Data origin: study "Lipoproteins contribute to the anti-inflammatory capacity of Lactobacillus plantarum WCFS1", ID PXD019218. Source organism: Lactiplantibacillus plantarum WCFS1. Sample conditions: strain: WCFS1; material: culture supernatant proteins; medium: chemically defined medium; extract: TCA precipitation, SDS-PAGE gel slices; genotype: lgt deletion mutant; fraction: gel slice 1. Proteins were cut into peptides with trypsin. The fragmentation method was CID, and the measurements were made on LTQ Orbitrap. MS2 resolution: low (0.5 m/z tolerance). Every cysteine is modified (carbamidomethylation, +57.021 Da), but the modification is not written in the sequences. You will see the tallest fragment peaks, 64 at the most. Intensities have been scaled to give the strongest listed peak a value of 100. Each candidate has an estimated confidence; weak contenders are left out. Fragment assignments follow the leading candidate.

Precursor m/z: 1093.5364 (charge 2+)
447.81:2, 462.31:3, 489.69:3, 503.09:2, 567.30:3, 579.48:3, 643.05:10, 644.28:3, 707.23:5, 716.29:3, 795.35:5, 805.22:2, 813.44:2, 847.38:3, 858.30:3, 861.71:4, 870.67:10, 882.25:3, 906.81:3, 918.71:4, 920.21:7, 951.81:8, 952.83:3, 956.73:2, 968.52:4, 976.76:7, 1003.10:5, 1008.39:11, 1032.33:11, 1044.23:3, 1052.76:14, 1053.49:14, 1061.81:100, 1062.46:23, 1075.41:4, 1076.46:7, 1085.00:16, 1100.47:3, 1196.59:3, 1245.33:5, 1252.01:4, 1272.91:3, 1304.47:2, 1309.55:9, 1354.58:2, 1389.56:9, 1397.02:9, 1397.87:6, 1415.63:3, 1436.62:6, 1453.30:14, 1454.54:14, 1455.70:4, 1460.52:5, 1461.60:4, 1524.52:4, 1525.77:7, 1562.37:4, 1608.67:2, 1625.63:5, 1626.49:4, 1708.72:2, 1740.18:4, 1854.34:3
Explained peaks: 643.05 (y5); 716.29 (b7-NH3); 813.44 (y14++); 870.67 (y15++); 951.81 (y16++); 1008.39 (y17++); 1032.33 (y8); 1309.55 (y10); 1415.63 (b13); 1436.62 (y12-NH3); 1453.30 (y12); 1524.52 (y13); 1608.67 (y14-NH3); 1625.63 (y14); 1626.49 (y14 13C)
Peptide: GIIYNTAGSNYNFKYM[Oxidation]SVK - confident
Modifications: oxidation on M16; Formula: C99H148N24O30S; Precursor error: +3.1 ppm; Taxon: Lactiplantibacillus plantarum; Observed mass: 2185.058 Da